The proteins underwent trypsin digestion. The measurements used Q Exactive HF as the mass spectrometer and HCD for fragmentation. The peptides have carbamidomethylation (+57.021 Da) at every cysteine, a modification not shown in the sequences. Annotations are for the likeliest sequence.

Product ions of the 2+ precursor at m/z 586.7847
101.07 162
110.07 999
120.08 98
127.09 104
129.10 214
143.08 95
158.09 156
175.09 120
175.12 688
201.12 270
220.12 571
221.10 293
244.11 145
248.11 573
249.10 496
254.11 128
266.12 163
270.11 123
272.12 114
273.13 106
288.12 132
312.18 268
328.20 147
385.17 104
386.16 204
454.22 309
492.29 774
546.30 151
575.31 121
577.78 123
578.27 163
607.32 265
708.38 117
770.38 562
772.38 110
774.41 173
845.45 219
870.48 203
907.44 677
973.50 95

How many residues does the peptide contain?
Its length is 9 residues.

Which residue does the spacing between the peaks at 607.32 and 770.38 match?
The separation is 163.06, consistent with tyrosine (Y) at residue mass 163.06.

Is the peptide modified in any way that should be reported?
Modifications to report: none.

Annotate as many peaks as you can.
y1 175.12, y4 492.29, y5 607.32, y6 770.38, y7 907.44, y7++ 454.22, b2 266.12, y1-NH3 158.09, y3-NH3 328.20, b2-H2O 248.11, b2-NH3 249.10, b3-H2O 385.17, b3-NH3 386.16, a1 101.07, parent-H2O++ 577.78, parent-NH3++ 578.27, immonium H 110.07, immonium F 120.08

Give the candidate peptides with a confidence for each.
QHHYDFGLR - confident

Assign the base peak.
The ion observed at m/z 110.07 is immonium H. It represents the immonium ion of histidine.